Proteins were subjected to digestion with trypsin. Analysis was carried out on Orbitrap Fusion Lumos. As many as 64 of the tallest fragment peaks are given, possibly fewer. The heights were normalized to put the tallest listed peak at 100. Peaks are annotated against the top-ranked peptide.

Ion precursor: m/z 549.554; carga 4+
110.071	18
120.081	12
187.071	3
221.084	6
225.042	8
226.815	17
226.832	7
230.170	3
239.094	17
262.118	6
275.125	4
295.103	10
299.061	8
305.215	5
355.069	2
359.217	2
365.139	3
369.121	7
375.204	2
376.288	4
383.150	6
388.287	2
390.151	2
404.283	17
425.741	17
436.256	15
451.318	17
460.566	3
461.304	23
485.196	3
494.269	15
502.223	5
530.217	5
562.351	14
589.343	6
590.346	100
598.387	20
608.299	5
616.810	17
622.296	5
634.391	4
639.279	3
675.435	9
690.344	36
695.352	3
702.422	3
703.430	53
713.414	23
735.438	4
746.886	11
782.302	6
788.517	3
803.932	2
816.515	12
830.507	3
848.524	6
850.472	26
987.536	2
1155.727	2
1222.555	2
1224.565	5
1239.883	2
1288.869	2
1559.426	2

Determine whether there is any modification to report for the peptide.
Modified: yes (a TMTpro tag on the N-terminus and a TMTpro tag on K13).

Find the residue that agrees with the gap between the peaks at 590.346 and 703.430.
Spacing 113.084 -> leucine or isoleucine (L/I), residue mass 113.084.

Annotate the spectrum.
451.318 y_1 +K[TMTpro], 598.387 y_2 +F, 713.414 y_3 +D, 850.472 y_4 +H, 425.741 y_4^2+, 987.536 y_5 +H, 494.269 y_5^2+, 616.810 y_7^2+ +NM, 690.344 y_8^2+ +F, 460.566 y_8^3+, 746.886 y_9^2+ +L, 404.283 b_1 +[TMTpro]-V, 461.304 b_2 +G, 590.346 b_3 +E, 703.430 b_4 +L, 816.515 b_5 +L, 608.299 y_7-NH3^2+, 376.288 a_1, 562.351 a_3, 675.435 a_4, 788.517 a_5, 187.071 internal GE, 262.118 internal FN, 275.125 internal HH, 375.204 internal LFN, 383.150 internal NMH, 390.151 internal HHD, 530.217 internal FNMH, 110.071 imm. H, 120.081 imm. F, 305.215 cleaved tag

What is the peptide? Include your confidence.
1. [TMTpro]-VGELLFNMHHDFK[TMTpro] | confident

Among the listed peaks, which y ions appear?
y1, y2, y3, y4, y5, y7, y8 and y9.

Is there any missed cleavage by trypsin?
None.

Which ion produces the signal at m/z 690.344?
m/z 690.344 is labelled y_8^2+, which refers to the last 8 residues (FNMHHDFK), charge 2+.